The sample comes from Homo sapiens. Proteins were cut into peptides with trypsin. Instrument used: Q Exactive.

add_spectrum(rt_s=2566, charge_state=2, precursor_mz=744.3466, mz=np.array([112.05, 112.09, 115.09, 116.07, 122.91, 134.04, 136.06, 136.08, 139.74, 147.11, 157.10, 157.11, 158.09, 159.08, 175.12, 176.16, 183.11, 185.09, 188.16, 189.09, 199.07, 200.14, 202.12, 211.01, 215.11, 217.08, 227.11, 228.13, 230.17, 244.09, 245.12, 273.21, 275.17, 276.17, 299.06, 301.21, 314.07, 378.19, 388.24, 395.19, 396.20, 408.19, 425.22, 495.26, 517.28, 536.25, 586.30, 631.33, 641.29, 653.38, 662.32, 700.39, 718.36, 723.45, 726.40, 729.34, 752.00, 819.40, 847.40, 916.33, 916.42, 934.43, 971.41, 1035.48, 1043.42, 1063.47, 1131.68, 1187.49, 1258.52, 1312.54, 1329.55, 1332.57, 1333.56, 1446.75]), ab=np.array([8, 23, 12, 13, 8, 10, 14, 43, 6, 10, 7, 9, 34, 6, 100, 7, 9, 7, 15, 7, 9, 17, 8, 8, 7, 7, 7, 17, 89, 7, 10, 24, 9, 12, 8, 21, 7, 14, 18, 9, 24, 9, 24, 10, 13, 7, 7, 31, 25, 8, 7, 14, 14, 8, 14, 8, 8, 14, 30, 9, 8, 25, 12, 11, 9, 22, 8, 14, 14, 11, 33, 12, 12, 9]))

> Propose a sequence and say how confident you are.
#1 (tmt)-ASENSESEYSR (confident, 99%)

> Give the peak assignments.
175.12 y1 | 230.17 whole tag | 136.08 Y immonium | 158.09 y1-NH3 | 631.33 b4 | 847.40 b6 | 934.43 b7 | 641.29 y5 | 273.21 a1 | 425.22 y3 | 112.09 R-NH3 immonium | 1063.47 b8 | 301.21 b1 | 388.24 b2 | 718.36 b5 | 1187.49 y10 | 819.40 a6 | 517.28 b3 | 971.41 y8 | 1035.48 a8 | 245.12 y2-NH3 | 199.07 int(SE-H2O) | 408.19 y3-NH3 | 157.11 y1-H2O | 916.42 b7-H2O | 189.09 int(SE-CO) | 536.25 y4-H2O | 217.08 int(SE) | 244.09 int(EN)

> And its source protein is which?
Putative RNA polymerase II subunit B1 CTD phosphatase RPAP2 (RPAP2, Q8IXW5), residues 311 to 321.

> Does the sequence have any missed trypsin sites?
The peptide contains none.

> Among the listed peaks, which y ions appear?
y1, y3, y5, y8 and y10.